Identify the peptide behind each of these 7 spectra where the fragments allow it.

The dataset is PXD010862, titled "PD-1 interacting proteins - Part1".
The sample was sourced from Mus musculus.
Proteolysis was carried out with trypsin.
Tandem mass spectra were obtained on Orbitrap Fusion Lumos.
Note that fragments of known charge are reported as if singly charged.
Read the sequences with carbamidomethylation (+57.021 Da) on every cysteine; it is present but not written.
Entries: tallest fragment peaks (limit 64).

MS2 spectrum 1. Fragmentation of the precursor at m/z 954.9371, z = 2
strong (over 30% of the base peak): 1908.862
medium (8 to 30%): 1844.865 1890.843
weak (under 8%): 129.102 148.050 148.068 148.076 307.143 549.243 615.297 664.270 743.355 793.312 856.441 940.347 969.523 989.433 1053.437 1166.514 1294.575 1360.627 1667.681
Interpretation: KLEEDQIIM[+15.9949]EDQNCK
Assignment confidence: 0.99
Share of listed intensity explained: 76% | Bond coverage: 9 of 14 | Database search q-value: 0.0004 | Neutral mass: 1907.860 Da | Stretches of unproven order: K1-L2, E3-D5, Q12-N13, C14-K15
Fragment annotation: y_1-H2O at 129.10 | y_2 at 307.14 | y_4 at 549.24 | b_5 at 615.30 | y_5 at 664.27 | b_6 at 743.36 | y_6 at 793.31 | b_7 at 856.44 | y_7 at 940.35 | b_8 at 969.52 | y_8-CH4SO at 989.43 | y_8 at 1053.44 | y_9 at 1166.51 | y_10 at 1294.58 | b_11 at 1360.63 | y_13 at 1667.68 | precursor at 1908.86

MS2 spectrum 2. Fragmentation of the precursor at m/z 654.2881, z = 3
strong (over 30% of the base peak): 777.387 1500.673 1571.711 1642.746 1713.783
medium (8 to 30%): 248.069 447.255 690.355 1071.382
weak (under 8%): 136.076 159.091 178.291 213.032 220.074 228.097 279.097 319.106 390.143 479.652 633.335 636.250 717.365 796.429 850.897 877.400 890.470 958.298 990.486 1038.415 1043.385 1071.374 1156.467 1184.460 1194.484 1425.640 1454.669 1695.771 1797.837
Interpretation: [-17.0265]-QFTSSSSMKGSCGIGGGSSR
Assignment confidence: 0.60
Close rivals: something else, 0.40
Neutral mass: 1959.842 Da
Fragment annotation: y_7 at 633.34 | b_12^2 at 636.25 | y_8 at 690.36

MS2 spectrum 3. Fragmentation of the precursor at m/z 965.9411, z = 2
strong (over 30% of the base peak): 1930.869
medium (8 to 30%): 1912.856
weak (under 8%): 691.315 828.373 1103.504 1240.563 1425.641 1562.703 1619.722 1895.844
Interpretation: [-17.0265]-QSLGHGQHGSGSGQSPSPSR
Assignment confidence: 0.90
Share of listed intensity explained: 90% | Bond coverage: 5 of 19 | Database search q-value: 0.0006 | Neutral mass: 1929.868 Da | Stretches of unproven order: Q1-L3, G6-Q7, G9-R20
Fragment annotation: b_7 at 691.32 | b_8 at 828.37 | y_12 at 1103.50 | y_13 at 1240.56 | y_15 at 1425.64 | y_16 at 1562.70 | y_17 at 1619.72 | precursor at 1930.87

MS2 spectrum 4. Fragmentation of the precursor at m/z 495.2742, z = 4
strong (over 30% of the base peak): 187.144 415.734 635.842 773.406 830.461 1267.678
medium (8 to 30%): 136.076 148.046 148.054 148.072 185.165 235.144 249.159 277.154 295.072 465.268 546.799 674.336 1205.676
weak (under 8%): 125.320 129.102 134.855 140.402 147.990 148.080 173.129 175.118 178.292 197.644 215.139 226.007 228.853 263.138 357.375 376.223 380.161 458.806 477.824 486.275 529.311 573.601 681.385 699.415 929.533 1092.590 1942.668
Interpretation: M[+15.9949]KPLMGVIYVPLTDKEK
Assignment confidence: 0.90
Share of listed intensity explained: 66% | Bond coverage: 7 of 16 | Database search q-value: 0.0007 | Neutral mass: 1977.068 Da | Stretches of unproven order: M1-L4, P11-K17
Fragment annotation: y_1-H2O at 129.10 | imm Y at 136.08 | int(LT-CO) at 187.14 | int(LT) at 215.14 | int(YV-CO) at 235.14 | int(IY-CO) at 249.16 | int(YV) at 263.14 | int(IY) at 277.15 | int(VIY) at 376.22 | y_7^2 at 415.73 | y_8^2 at 465.27 | b_4 at 486.28 | y_9^2 at 546.80 | b_6 at 674.34 | y_12^2 at 681.39 | b_7 at 773.41 | y_7 at 830.46 | y_8 at 929.53 | y_9 at 1092.59 | y_10 at 1205.68

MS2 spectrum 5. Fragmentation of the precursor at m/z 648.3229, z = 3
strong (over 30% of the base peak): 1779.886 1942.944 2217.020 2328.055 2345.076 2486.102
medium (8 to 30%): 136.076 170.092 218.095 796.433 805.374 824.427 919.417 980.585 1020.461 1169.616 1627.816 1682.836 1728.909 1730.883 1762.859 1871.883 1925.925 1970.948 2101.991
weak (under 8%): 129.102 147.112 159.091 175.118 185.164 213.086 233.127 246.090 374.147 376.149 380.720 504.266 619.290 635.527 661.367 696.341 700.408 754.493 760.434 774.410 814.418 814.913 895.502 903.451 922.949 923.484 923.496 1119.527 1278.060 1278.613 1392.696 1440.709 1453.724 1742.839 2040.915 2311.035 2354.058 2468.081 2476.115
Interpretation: YPIEHGIITNWDDIEK
Assignment confidence: 0.99
Share of listed intensity explained: 29% | Bond coverage: 9 of 15 | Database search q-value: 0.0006 | Neutral mass: 1941.947 Da | Stretches of unproven order: I3-E4, H5-I8, D13-E15
Fragment annotation: y_1-H2O at 129.10 | imm Y at 136.08 | y_1 at 147.11 | imm W at 159.09 | a_2 at 233.13 | y_4 at 504.27 | y_5 at 619.29 | y_6 at 805.37 | a_8 at 895.50 | y_7 at 919.42 | b_8 at 923.50 | y_8 at 1020.46 | y_12 at 1440.71 | y_14 at 1682.84 | y_15-NH3 at 1762.86 | y_15 at 1779.89 | precursor at 1942.94

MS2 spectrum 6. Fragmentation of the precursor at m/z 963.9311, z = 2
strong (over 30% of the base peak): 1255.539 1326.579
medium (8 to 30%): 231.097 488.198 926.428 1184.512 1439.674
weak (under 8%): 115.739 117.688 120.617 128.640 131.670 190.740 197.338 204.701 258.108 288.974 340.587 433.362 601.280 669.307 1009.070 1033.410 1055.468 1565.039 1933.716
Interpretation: TEEQIAAEEAWYETEK
Assignment confidence: 0.99
Share of listed intensity explained: 86% | Bond coverage: 8 of 15 | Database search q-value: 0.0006 | Neutral mass: 1925.848 Da | Stretches of unproven order: T1-E2, E3-Q4, A10-W11, Y12-K16
Fragment annotation: b_2 at 231.10 | int(EQ) at 258.11 | b_4 at 488.20 | b_5 at 601.28 | y_5 at 669.31 | y_7 at 926.43 | y_8 at 1055.47 | y_9 at 1184.51 | y_10 at 1255.54 | y_11 at 1326.58 | y_12 at 1439.67

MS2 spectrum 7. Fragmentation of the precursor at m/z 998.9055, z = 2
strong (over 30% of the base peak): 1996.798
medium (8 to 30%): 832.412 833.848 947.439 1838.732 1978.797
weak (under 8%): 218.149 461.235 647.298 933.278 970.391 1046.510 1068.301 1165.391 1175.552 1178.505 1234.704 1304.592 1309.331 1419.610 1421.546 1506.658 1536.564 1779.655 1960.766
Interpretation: GTGDCSDEEVDGKADGADAK
Assignment confidence: 0.99
Share of listed intensity explained: 89% | Bond coverage: 14 of 19 | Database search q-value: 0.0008 | Neutral mass: 1995.796 Da | Stretches of unproven order: G3-D4, G12-K13, G16-D18, A19-K20
Fragment annotation: y_2 at 218.15 | y_5 at 461.24 | y_7 at 647.30 | y_9 at 832.41 | y_16^2 at 833.85 | b_9-H2O at 933.28 | y_10 at 947.44 | y_19^2 at 970.39 | y_11 at 1046.51 | b_11 at 1165.39 | y_12 at 1175.55 | y_13 at 1304.59 | y_14 at 1419.61 | b_14 at 1421.55 | y_15 at 1506.66 | b_15 at 1536.56 | b_18 at 1779.66 | y_18 at 1838.73 | precursor at 1996.80